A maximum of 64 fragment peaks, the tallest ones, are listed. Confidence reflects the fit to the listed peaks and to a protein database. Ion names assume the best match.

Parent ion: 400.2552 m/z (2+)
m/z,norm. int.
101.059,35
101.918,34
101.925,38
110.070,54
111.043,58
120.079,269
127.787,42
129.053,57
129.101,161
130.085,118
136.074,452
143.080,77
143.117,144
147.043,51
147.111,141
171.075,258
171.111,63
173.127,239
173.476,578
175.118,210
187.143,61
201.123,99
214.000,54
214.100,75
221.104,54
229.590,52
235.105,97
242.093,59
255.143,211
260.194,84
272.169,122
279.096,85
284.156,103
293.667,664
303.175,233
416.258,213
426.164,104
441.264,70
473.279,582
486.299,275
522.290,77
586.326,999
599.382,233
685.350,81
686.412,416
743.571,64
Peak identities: 173.13 is a2, 175.12 is y1, 201.12 is b2, 255.14 is y2-NH3, 272.17 is y2, 486.30 is y4, 599.38 is y5, 686.41 is y6
Best match: LSLTLPR
Reliability: 98%
Other contenders: -
PTMs: none; Elemental formula: C36H66N10O10; Theoretical neutral mass: 798.4963 Da; Explained intensity: 22%; Backbone bonds with an ion: 5 of 6; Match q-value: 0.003; Neutral mass: 798.496 Da

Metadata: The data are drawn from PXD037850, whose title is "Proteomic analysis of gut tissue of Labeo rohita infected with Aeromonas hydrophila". The sample material stems from Labeo rohita. Sample details: material: intestine tissue; treatment: vehicle (PBS injection); time: 48 hours post infection. Digestion: trypsin. Instrument and fragmentation method: Orbitrap Fusion, HCD.